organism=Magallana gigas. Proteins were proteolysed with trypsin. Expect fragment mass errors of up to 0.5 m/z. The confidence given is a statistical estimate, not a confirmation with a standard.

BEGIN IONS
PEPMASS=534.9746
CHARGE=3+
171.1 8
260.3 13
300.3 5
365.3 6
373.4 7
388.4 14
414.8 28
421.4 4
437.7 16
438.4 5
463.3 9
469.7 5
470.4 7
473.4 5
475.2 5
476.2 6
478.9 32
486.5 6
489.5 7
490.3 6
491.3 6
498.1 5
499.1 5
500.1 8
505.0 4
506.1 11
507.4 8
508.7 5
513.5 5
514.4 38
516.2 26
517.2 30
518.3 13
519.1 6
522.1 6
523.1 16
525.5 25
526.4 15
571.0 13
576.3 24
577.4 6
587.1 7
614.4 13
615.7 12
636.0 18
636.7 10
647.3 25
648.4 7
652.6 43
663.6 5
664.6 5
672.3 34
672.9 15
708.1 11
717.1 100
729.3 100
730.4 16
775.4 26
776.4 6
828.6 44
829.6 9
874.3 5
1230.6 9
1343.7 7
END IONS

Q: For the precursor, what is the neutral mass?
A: Applying (m/z − 1.00728) × 3 yields 1601.902 Da.

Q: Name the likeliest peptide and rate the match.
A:
1. GLEYLAQVDQLLIK [99%]

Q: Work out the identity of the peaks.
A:
717.1	y12(2+)
729.3	y6 or b13(2+)
828.6	y7
652.6	y11(2+)
514.4	y9(2+)
672.3	b12(2+)
478.9	y8(2+)
414.8	y7(2+)
775.4	b7
647.3	b6
576.3	b5
437.7	b8(2+)
388.4	b7(2+)
260.3	y2
614.4	y5
571.0	y10(2+)
615.7	b11(2+)
708.1	y12-H2O(2+)
463.3	b4
1230.6	b11
829.6	y7 isotope
171.1	b2
648.4	b6 isotope
373.4	y3
1343.7	b12
776.4	b7 isotope
365.3	y6(2+)
577.4	b5 isotope
663.6	b12-H2O(2+)
300.3	b3

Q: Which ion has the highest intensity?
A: m/z: 717.1 | Ion: y12(2+) | Description: the last 12 residues (EYLAQVDQLLIK), charge 2+